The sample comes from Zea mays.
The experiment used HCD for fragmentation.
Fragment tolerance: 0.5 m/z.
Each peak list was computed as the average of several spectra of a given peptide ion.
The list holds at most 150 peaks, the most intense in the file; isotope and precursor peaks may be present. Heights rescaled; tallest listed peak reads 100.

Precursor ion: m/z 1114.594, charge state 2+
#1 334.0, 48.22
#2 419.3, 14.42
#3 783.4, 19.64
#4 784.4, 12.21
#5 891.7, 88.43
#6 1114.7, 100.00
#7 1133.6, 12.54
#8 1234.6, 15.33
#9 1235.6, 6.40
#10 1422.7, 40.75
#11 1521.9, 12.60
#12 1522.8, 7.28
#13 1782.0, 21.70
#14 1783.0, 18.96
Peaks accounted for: y10 1133.6 | y11 1234.6 | y13 1422.7 | y14 1521.9 | y16 1782.0 | y16++ 891.7 | b3 334.0 | a4 419.3 | y11 13C 1235.6 | y14 13C 1522.8 | y16 13C 1783.0
Candidate: LGYLPYVSTTEETAISSLKR, highly likely, 90%
Calculated monoisotopic mass: 2227.1736 Da; Bonds covered: 6 of 19